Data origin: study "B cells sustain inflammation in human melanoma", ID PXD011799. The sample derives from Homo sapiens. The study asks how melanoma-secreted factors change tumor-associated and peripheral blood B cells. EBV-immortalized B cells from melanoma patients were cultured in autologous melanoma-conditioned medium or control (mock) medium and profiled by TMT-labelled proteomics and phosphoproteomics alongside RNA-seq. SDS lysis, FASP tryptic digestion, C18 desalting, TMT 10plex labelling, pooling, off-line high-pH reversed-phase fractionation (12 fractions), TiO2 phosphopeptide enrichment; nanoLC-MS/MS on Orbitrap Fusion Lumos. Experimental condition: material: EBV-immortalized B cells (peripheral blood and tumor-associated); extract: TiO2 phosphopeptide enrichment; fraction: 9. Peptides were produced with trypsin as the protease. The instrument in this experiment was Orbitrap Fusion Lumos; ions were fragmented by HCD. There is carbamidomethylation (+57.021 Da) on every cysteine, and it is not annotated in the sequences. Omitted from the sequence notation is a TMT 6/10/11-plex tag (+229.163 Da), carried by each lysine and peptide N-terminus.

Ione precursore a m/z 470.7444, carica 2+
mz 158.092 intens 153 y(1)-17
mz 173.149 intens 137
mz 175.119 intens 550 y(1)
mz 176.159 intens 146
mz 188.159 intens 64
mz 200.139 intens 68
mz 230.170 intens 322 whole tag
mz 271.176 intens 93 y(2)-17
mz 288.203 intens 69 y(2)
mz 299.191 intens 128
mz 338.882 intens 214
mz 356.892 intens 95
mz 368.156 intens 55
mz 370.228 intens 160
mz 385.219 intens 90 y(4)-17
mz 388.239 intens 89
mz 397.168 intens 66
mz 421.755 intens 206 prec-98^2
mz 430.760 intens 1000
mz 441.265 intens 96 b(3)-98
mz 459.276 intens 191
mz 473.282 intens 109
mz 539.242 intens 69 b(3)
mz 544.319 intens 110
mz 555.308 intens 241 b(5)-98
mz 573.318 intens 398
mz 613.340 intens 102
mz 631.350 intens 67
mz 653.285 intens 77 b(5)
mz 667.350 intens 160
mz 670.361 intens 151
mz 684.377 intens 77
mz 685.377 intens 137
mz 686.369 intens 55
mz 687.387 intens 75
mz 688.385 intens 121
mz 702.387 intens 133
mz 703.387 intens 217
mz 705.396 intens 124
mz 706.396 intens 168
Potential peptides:
1. AT[Phospho]GGGIR | 99%
PTMs: phosphorylation on T2 | Bonds covered: 3 of 6 | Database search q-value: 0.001 | From protein: Cytosolic phospholipase A2 beta (PLA2G4B, P0C869) | Observed mass: 939.474 Da | Residues whose order the peaks leave open: A1-G3